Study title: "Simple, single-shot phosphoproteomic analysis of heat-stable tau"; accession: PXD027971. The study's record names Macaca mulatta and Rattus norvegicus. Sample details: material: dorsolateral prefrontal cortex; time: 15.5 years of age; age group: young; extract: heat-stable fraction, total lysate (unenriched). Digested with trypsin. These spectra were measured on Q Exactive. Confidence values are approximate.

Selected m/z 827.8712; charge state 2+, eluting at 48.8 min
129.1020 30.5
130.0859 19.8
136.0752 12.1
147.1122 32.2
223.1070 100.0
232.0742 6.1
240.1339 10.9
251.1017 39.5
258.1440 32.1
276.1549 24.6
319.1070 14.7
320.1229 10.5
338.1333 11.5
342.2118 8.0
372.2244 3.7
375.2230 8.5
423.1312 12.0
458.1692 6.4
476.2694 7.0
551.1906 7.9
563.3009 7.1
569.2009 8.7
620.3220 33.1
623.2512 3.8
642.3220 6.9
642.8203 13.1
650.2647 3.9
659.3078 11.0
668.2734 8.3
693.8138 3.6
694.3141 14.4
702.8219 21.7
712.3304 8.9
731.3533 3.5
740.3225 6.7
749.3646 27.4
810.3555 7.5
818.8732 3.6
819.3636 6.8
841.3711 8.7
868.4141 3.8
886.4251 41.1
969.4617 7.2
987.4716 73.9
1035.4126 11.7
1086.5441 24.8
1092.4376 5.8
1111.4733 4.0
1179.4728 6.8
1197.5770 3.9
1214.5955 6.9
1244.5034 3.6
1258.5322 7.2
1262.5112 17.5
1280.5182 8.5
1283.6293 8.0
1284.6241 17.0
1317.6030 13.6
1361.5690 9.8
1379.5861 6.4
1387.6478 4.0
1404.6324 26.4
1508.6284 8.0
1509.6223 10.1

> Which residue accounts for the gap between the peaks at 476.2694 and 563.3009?
Gap: 87.0315 | Match: serine (S) | Residue mass: 87.0320

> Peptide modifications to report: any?
Negative.

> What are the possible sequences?
1. SYSCQVTHEGSTVEK | near certain

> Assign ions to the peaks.
y(1) (147.1122), y(2) (276.1549), y(3) (375.2230), y(4) (476.2694), y(5) (563.3009), y(6) (620.3220), y(7) (749.3646), y(8) (886.4251), y(9) (987.4716), y(10) (1086.5441), y(11) (1214.5955), y(12) (1317.6030), y(12)++ (659.3078), y(13) (1404.6324), y(13)++ (702.8219), b(2) (251.1017), b(3) (338.1333), b(5) (569.2009), b(6) (668.2734), b(9) (1035.4126), b(10) (1092.4376), b(11) (1179.4728), b(12) (1280.5182), b(13) (1379.5861), b(14) (1508.6284), y(1)-H2O (129.1020), y(1)-NH3 (130.0859), y(2)-H2O (258.1440), y(7)-H2O (731.3533), y(8)-H2O (868.4141), y(9)-H2O (969.4617), y(11)-NH3 (1197.5770), y(13)-H2O++ (693.8138), y(13)-NH3++ (694.3141), b(3)-H2O (320.1229), b(4)-H2O (423.1312), b(5)-H2O (551.1906), b(12)-H2O (1262.5112), b(13)-H2O (1361.5690), a(2) (223.1070), parent-NH3++ (819.3636), int(CQ) (232.0742), int(SCQ) (319.1070), immonium Y (136.0752), b(14) isotope (1509.6223)